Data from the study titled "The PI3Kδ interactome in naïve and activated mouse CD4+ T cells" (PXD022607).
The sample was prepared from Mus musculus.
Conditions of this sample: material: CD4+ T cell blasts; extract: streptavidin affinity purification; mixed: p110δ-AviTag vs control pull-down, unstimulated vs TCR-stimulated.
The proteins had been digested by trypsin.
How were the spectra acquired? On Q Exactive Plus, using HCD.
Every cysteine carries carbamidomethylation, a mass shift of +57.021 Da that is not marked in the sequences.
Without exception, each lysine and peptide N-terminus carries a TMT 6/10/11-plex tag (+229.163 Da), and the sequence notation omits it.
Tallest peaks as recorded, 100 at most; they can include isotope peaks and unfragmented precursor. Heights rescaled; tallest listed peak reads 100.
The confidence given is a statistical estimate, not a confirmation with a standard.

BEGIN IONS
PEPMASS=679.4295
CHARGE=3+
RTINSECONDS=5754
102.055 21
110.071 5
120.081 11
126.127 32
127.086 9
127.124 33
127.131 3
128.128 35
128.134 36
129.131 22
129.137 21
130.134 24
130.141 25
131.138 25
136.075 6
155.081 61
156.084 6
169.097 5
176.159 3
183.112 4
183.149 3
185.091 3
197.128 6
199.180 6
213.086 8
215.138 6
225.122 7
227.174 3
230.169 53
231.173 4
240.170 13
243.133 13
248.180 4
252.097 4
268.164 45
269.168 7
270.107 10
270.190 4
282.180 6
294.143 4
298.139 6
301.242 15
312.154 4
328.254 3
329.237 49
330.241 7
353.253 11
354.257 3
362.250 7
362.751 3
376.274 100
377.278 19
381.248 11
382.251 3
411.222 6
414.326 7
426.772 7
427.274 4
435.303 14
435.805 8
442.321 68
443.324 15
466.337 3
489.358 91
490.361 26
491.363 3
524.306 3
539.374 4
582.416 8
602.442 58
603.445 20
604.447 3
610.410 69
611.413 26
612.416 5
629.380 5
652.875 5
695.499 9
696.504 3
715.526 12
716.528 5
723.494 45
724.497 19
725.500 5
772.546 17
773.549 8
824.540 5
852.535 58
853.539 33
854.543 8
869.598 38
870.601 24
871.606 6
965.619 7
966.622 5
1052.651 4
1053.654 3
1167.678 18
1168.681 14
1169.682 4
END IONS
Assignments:
102.055 → immonium E
126.127 → tag reporter
127.086 → int. PG-CO
127.124 → tag reporter
127.131 → tag reporter
128.128 → tag reporter
128.134 → tag reporter
129.131 → tag reporter
129.137 → tag reporter
130.134 → tag reporter
130.141 → tag reporter
131.138 → tag reporter
155.081 → int. PG
156.084 → int. PG 13C
169.097 → int. PA
185.091 → int. DP-CO
199.180 → int. LL-CO
213.086 → int. DP
215.138 → int. LE-CO
225.122 → int. LE-H2O
227.174 → int. LL
230.169 → whole tag
231.173 → whole tag 13C
243.133 → int. LE
268.164 → int. PGL
269.168 → int. PGL 13C
270.107 → int. DPG
282.180 → int. LPA
301.242 → a1
329.237 → b1
330.241 → b1 13C
376.274 → y1
377.278 → y1 13C
381.248 → int. PGLL
382.251 → int. PGLL 13C
411.222 → int. PALE
414.326 → a2
435.303 → y6^2+
435.805 → y6^2+ 13C
442.321 → b2
443.324 → b2 13C
489.358 → y2
490.361 → y2 13C
491.363 → y2 13C2
524.306 → int. PALEL
539.374 → b3
582.416 → a4
602.442 → y3
603.445 → y3 13C
604.447 → y3 13C2
610.410 → b4
611.413 → b4 13C
612.416 → b4 13C2
695.499 → a5
696.504 → a5 13C
715.526 → y4
716.528 → y4 13C
723.494 → b5
724.497 → b5 13C
725.500 → b5 13C2
772.546 → y5
773.549 → y5 13C
824.540 → a6
852.535 → b6
853.539 → b6 13C
854.543 → b6 13C2
869.598 → y6
870.601 → y6 13C
871.606 → y6 13C2
965.619 → b7
966.622 → b7 13C
1052.651 → b8
1053.654 → b8 13C
1167.678 → b9
1168.681 → b9 13C
1169.682 → b9 13C2
Call: VLPALELSDPGLLLK
Reliability: almost certain
Chemical formula: C90[13C]8H168N18[15N]2O25
Theoretical neutral mass: 2035.2699 Da
Precursor error: -1.6 ppm
Bonds covered: 14 of 14
Protein match: Protein SLX4IP (Slx4ip, Q9D7Y9)
Species: Mus musculus
Precursor neutral mass: 2035.267 Da